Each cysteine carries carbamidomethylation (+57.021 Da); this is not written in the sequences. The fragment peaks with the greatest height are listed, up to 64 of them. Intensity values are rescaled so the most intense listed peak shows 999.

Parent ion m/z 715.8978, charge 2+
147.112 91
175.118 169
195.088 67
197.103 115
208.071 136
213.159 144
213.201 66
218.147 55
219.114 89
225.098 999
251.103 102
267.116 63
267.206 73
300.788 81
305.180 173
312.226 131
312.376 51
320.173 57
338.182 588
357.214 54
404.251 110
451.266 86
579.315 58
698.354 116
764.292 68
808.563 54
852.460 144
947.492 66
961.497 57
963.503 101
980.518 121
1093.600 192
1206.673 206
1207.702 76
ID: SHLLQLNNHQVK
Confidence: highly likely
Could also be: none found
Mass error: +1.4 ppm | Explained intensity: 59%
Fragment matches:
y1 147.112
a2 197.103
b2 225.098
b3-H2O 320.173
b3 338.182
y3-NH3 357.214
b4 451.266
b5 579.315
y7 852.460
y8-NH3 963.503
y8 980.518
y9 1093.600
y10 1206.673

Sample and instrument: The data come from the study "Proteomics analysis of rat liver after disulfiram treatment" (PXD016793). Species sampled: Rattus norvegicus. Recorded for this sample: strain: Sprague-Dawley; material: liver; treatment: disulfiram; dose: 100 mg/kg body weight; medium: standard diet; time: 12 weeks. Proteins were subjected to digestion with trypsin. Instrument and fragmentation method: Q Exactive, HCD.